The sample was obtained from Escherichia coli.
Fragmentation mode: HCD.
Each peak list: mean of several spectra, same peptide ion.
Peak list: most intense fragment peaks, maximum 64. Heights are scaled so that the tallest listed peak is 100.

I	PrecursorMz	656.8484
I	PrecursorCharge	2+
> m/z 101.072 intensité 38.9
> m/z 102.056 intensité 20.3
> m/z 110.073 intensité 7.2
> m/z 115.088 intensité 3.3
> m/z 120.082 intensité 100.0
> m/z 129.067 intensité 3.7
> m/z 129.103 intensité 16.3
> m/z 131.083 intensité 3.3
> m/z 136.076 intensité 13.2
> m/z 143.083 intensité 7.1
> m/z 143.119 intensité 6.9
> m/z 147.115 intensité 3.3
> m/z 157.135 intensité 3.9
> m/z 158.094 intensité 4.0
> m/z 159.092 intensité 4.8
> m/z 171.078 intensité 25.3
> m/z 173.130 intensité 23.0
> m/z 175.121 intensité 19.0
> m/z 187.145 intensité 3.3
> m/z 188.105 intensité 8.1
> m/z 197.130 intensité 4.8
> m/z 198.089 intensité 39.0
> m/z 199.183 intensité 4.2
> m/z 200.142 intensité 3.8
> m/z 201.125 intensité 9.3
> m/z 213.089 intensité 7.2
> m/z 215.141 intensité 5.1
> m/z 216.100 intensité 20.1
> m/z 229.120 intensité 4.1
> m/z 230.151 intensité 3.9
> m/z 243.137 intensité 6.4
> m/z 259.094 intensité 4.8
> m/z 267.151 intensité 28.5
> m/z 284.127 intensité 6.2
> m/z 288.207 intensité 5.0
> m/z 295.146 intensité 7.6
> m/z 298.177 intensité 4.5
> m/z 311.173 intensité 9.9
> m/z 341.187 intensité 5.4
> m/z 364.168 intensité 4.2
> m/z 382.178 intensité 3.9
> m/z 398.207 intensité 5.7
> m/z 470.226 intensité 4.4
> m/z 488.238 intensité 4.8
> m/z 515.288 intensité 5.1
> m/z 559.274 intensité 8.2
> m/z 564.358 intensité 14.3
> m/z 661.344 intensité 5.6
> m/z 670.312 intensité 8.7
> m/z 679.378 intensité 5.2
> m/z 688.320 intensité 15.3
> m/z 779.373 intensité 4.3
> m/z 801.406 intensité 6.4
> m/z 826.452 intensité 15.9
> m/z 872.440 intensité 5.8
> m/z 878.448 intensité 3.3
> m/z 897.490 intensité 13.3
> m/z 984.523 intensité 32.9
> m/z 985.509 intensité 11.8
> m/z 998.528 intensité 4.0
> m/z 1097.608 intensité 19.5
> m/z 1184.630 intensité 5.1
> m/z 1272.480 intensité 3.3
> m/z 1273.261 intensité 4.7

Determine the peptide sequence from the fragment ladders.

The precursor at m/z 656.8484 with charge 2+ has a neutral mass of 1311.682 Da.

The y series goes from the C-terminus, and its starting value is water plus a proton (19.018):
y1 175.121: +156.103 = R
y2 288.207: +113.086 = L/I
y4 564.358: +276.151 = a mass that would fit L/I + Y
y5 679.378: +115.020 = D
y6 826.452: +147.074 = F
y7 897.490: +71.038 = A
y8 984.523: +87.033 = S
y9 1097.608: +113.085 = L/I
y10 1184.630: +87.022 = S
The whole peptide (MH+) lies 128.06 above the last y ion, matching a mass that would fit Q, or A + G

b ladder as read from the N-terminus, with a proton (1.007) as the base:
b 129.067: +128.060 = a mass that would fit Q, or A + G
b 216.100: +87.033 = S

Putting the steps together: {128.060}SLSAFD{276.151}LR. This is not a full sequence. L stands for leucine or isoleucine, which have the same mass.

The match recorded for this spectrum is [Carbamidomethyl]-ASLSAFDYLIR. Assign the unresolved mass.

The gap of 128.060 is [Carbamidomethyl]-A, calculated 128.059.
The gap of 276.151 is YL, calculated 276.147.
Its calculated mass is 1311.682 Da, and the precursor gives 1311.682.

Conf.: very high, 99%
Peak annotations: 101.072 a(1); 120.082 immonium F; 129.067 b(1); 136.076 immonium Y; 158.094 y(1)-NH3; 173.130 internal SL-CO; 175.121 y(1); 188.105 a(2); 198.089 b(2)-H2O; 201.125 internal SL; 216.100 b(2); 288.207 y(2); 311.173 b(3)-H2O; 398.207 b(4)-H2O; 564.358 y(4); 679.378 y(5); 826.452 y(6); 897.490 y(7); 984.523 y(8); 1097.608 y(9); 1184.630 y(10)